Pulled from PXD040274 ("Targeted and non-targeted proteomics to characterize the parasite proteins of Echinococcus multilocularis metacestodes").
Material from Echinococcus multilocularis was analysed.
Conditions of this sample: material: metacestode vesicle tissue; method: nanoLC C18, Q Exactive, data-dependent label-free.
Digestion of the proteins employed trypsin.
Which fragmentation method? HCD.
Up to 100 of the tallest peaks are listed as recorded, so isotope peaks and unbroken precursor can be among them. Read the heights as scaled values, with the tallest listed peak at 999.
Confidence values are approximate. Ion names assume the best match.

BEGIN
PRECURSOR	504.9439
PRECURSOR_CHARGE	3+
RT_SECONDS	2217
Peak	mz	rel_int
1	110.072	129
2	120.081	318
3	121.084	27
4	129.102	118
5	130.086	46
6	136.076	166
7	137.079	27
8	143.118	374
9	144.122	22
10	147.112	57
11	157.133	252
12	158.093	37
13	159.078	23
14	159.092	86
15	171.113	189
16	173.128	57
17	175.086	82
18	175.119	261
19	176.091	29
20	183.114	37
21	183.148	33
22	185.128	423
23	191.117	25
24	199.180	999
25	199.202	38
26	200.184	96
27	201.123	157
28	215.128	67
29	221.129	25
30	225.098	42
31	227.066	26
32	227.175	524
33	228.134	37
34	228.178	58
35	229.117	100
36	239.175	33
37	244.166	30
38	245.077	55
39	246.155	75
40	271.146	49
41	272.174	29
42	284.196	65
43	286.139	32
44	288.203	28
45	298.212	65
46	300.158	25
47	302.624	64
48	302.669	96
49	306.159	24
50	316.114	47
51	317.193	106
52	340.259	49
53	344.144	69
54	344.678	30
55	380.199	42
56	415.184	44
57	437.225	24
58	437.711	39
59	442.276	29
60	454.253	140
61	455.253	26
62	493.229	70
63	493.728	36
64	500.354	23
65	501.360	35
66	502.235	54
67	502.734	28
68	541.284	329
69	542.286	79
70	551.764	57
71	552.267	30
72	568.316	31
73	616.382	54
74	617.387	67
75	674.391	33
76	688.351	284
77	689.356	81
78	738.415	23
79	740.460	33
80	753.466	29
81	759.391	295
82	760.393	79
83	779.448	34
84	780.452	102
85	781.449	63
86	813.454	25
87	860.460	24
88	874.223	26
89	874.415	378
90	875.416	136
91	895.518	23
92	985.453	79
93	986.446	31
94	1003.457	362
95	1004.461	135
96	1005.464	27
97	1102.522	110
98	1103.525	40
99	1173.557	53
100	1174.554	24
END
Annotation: 199.180: a_2 | 227.175: b_2 | 185.128: int. LA | 874.415: y_8 | 143.118: int. AV-CO | 1003.457: y_9 | 541.284: y_5 | 120.081: imm. F | 759.391: y_7 | 688.351: y_6 | 175.119: y_1 | 157.133: int. LA-CO | 171.113: int. AV | 201.123: int. VE-CO | 454.253: y_4 | 875.416: y_8 isotope | 1004.461: y_9 isotope | 110.072: imm. H | 1102.522: y_10 | 317.193: y_3 | 229.117: int. VE | 200.184: a_2 isotope | 689.356: y_6 isotope | 542.286: y_5 isotope | 985.453: y_9-H2O | 760.393: y_7 isotope | 246.155: y_2 | 493.229: y_9-H2O++ | 344.144: int. VED | 298.212: int. LLA | 284.196: int. LAV | 228.178: b_2 isotope | 551.764: y_10++ | 245.077: int. ED | 502.235: y_9++ | 1173.557: y_11 | 271.146: y_5++ | 340.259: b_3 | 316.114: int. EDA | 415.184: int. AVED | 380.199: y_7++ | 225.098: int. SH | 1103.525: y_10 isotope | 437.711: y_8++ | 158.093: y_1-NH3 | 493.728: y_9-H2O++ isotope | 344.678: y_6++ | 552.267: y_10++ isotope | 502.734: y_9++ isotope | 121.084: imm. F isotope | 1005.464: y_9 2nd isotope | 227.066: int. ED-H2O | 455.253: y_4 isotope | 1174.554: y_11 isotope | 437.225: y_4-NH3 | 144.122: int. AV-CO isotope
Call: LLLAVEDAFSHAAR (0.99)
Modifications: none; Bonds covered: 12 of 13; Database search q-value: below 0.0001; Source protein: Vang protein 1 (EmuJ_000237300, A0A087W1E9); Neutral mass: 1511.810 Da